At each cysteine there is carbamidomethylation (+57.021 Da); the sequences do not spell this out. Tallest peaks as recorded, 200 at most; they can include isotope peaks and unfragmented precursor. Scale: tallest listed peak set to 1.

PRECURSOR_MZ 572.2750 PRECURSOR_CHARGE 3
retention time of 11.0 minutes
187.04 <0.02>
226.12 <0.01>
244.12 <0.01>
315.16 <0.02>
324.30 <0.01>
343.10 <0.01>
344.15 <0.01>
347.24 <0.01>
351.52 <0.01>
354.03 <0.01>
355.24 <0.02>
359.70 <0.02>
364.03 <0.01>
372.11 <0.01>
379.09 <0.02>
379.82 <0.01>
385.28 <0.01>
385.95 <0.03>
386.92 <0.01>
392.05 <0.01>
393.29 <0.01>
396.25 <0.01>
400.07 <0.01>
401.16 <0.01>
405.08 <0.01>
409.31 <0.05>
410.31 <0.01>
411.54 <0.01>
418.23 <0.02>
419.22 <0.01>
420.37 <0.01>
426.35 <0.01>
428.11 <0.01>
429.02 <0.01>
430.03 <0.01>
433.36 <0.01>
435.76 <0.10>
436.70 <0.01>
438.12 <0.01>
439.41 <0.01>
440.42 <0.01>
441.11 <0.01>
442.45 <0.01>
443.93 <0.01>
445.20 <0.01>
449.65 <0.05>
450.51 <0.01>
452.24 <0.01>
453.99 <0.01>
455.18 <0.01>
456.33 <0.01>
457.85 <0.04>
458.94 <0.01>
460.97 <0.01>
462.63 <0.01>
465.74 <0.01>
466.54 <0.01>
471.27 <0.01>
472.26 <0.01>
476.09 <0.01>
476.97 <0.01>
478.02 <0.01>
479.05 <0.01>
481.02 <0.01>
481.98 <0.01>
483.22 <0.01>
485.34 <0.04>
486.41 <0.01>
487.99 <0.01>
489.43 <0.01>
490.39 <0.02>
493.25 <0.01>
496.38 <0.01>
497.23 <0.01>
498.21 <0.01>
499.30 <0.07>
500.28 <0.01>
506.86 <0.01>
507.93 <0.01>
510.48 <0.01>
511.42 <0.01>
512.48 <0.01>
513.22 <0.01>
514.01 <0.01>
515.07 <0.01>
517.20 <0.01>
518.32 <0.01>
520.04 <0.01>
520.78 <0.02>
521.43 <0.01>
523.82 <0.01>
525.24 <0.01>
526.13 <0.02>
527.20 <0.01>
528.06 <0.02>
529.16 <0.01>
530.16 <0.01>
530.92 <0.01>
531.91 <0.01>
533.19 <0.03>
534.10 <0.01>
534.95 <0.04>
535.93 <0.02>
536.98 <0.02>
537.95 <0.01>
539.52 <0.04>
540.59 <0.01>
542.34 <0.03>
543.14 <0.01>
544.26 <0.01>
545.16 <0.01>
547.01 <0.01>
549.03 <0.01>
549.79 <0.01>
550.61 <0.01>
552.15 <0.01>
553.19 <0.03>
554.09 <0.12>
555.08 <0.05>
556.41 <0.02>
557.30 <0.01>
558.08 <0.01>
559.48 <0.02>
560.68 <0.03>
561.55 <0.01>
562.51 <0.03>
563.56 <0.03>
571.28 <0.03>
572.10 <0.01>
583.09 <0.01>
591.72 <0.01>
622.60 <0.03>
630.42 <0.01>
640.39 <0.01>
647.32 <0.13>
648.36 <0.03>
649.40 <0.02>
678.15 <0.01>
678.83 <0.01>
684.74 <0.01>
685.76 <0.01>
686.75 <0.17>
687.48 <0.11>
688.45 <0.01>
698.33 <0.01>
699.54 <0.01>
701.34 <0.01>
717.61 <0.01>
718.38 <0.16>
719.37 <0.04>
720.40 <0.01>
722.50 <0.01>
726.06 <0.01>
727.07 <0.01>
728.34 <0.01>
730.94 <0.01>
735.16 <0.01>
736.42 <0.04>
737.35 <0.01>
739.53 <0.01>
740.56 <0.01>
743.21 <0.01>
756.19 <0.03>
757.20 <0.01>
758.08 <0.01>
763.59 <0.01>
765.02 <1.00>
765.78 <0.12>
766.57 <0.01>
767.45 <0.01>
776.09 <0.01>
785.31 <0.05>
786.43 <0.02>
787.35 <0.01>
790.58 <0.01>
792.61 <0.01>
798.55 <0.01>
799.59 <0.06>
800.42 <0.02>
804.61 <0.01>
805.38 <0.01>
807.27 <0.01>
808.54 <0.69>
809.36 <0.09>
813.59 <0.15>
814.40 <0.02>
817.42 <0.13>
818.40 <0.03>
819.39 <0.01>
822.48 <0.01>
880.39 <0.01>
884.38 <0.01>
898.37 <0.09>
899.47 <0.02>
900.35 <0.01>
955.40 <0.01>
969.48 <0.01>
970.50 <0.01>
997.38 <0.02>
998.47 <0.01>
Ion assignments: none made
Ranking: unassigned

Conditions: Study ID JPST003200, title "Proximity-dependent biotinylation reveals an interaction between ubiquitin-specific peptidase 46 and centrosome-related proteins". The material is from Mus musculus. Conditions of this sample: strain: Neuro2a; material: cells; treatment: biotin; extract: streptavidin pull-down, SDS-PAGE gel slice, in-gel trypsin digest; method: nanoLC C18, LTQ-Orbitrap Velos Pro, data-dependent CID. The protein sample was treated with trypsin for digestion. The fragment scans are low resolution (about ±0.5 m/z).